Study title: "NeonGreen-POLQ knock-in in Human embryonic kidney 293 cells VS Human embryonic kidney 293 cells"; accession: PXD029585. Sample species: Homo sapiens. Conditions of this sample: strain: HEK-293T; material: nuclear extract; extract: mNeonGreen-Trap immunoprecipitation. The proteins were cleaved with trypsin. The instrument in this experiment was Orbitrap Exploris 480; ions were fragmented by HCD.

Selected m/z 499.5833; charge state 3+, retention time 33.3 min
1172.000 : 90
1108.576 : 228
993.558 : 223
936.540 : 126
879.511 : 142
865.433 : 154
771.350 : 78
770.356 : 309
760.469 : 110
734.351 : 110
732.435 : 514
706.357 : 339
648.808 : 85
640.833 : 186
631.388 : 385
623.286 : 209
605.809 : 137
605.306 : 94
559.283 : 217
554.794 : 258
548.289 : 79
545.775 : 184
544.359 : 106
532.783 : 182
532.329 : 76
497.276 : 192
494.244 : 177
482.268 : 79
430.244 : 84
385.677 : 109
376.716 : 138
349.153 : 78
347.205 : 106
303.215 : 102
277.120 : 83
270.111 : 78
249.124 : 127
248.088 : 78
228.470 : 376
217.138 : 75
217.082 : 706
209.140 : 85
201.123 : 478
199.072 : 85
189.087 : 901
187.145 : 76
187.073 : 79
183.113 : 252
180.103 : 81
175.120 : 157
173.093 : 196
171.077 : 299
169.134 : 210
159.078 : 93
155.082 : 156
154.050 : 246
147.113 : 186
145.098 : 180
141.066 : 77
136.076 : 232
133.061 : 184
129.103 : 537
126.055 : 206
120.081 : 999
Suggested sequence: SEATDGGFTSQIRK
Estimated probability: 0.99
Modifications: none
Formula: C62H101N19O24
Monoisotopic mass: 1495.7267 Da
Error: +0.9 ppm
Share of listed intensity explained: 53%
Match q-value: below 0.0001
Source protein: ATPase family AAA domain-containing protein 5 (ATAD5, Q96QE3)
Residues: 679-692
Protein's organism: Homo sapiens
Labelled peaks: 120.081 [F immonium], 189.087 [a2], 217.082 [b2], 129.103 [y1-H2O], 732.435 [y6], 631.388 [y5], 554.794 [y10++], 1108.576 [y10], 993.558 [y9], 173.093 [int AT], 497.276 [y9++], 147.113 [y1], 640.833 [y12++], 545.775 [y10-H2O++], 145.098 [int AT-CO], 155.082 [int AT-H2O], 879.511 [y7], 605.809 [y11++ isotope], 249.124 [int FT], 936.540 [y8], 544.359 [y4], 303.215 [y2], 605.306 [y11++], 199.072 [b2-H2O], 270.111 [b3-H2O]
Probably co-isolated: EVFEM[Oxidation]ATR/2 at m/z 499.73, with 175.120 [y1], 347.205 [y3], 494.244 [y4], 623.286 [y5], 770.356 [y6]